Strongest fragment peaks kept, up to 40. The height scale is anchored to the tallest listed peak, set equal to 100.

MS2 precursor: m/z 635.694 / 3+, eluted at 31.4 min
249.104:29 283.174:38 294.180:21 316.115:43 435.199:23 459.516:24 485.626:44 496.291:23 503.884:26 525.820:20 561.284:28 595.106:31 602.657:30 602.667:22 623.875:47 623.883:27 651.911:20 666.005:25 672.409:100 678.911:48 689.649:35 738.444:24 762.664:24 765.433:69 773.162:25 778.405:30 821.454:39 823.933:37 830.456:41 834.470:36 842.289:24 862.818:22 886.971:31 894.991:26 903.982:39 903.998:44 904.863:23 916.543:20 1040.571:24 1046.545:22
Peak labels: 294.180: y(2), 834.470: y(7), 623.883: y(11)++, 672.409: y(12)++, 765.433: y(14)++, 602.667: y(16)+++, 821.454: y(15)-NH3++, 894.991: y(16)-NH3++, 283.174: int PGK, 316.115: int EGE
Leading candidate: VFEGEPGKKVNLAELFK
Probability: 0.90
Next best: n/a
Matched intensity: 32%
Bonds covered: 6 of 16
Order not shown by the fragments: F2-E3, G4-E5, G7-V10, N11-L15, F16-K17

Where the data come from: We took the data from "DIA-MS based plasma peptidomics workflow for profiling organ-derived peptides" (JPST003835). Sample source (organism): Mus musculus. Recorded for this sample: material: kidney; extract: endogenous peptide extract. Data were acquired on peptides that had not been treated with a protease. Data were collected on timsTOF HT.